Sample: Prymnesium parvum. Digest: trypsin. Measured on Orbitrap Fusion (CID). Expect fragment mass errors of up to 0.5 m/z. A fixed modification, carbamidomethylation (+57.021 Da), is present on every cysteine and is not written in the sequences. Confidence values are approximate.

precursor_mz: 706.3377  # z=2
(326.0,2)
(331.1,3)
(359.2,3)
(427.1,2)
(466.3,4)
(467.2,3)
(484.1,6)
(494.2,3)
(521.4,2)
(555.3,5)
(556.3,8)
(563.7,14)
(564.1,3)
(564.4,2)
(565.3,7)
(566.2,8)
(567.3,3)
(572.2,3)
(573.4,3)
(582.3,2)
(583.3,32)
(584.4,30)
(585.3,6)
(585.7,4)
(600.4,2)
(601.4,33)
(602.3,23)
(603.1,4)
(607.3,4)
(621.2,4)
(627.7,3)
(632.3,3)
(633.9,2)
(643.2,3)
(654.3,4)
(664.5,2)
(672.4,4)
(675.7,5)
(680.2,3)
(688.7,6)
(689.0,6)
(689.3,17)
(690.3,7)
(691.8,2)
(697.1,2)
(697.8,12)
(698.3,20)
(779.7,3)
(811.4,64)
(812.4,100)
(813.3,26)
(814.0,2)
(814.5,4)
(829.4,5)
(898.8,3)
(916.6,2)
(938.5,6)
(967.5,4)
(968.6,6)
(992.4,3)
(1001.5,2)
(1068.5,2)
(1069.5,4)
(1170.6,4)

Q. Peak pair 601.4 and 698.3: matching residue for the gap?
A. Observed 96.9, residue mass 97.1, matched to proline (P).

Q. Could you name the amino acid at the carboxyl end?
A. Lysine (K)

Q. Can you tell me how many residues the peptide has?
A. Residues: 13.

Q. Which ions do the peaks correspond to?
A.
- 494.2: y4
- 811.4: y7
- 967.5: y9
- 1068.5: y10
- 601.4: b6
- 698.3: b7
- 583.3: b6-H2O

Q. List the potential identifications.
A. ELTTGVPGYEM(+15.99)AK
Confidence: 0.98
Other contenders: n/a

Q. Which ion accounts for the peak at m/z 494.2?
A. It is y4 at m/z 494.2: the last 4 residues (EMAK), charge 1+.

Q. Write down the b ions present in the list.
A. b6 and b7.